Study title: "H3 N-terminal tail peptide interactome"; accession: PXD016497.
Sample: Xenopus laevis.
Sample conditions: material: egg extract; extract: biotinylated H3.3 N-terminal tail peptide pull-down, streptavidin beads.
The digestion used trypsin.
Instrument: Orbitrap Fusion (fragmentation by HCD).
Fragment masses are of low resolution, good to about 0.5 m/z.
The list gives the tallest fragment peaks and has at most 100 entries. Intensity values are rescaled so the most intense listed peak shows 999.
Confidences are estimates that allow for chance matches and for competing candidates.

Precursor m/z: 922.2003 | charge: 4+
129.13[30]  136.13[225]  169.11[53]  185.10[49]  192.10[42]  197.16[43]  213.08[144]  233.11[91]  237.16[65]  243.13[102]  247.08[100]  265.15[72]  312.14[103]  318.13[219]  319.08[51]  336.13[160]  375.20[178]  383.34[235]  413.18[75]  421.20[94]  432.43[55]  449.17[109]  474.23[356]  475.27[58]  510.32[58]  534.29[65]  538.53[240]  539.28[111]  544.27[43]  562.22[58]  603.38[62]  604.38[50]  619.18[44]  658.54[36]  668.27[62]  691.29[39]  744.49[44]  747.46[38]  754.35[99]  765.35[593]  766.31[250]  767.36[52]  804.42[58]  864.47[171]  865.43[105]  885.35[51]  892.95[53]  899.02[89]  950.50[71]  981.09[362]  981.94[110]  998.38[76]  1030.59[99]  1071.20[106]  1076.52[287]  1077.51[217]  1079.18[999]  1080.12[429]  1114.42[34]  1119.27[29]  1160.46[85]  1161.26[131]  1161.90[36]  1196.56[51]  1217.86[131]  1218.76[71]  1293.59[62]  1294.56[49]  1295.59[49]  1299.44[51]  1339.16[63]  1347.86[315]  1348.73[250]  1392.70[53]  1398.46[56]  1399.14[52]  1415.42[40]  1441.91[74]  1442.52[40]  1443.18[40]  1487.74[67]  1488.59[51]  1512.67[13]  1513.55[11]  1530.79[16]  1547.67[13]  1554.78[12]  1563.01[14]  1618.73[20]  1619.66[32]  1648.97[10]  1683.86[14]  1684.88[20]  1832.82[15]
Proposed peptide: YTALLNQSTPYNYPVPVRDDGNMPDVPGHPTEK
Probability: 90%
Molecular formula: C163H245N43O53S
Mass error: +5.5 ppm
Matched intensity: 58%
Bonds covered: 15 of 32
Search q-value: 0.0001
Neutral mass: 3684.772 Da
Fragment assignments:
mz,ion
129.13,y1-H2O
136.13,Imm-Y
237.16,a2
247.08,b2-H2O
265.15,b2
318.13,b3-H2O
336.13,b3
383.34,y7^2+
421.20,a4
449.17,b4
474.23,y4
475.27,y4 13C
534.29,a5
544.27,b5-H2O
562.22,b5
668.27,y6
765.35,y7
766.31,y7 13C
804.42,b7
864.47,y8
865.43,y8 13C
899.02,y24^3+
981.09,y18^2+
1030.59,y19^2+ or b18-H2O^2+
1076.52,y10
1077.51,y10 13C
1079.18,y20^2+
1160.46,y21^2+
1217.86,y22^2+
1347.86,y24^2+
1441.91,y26^2+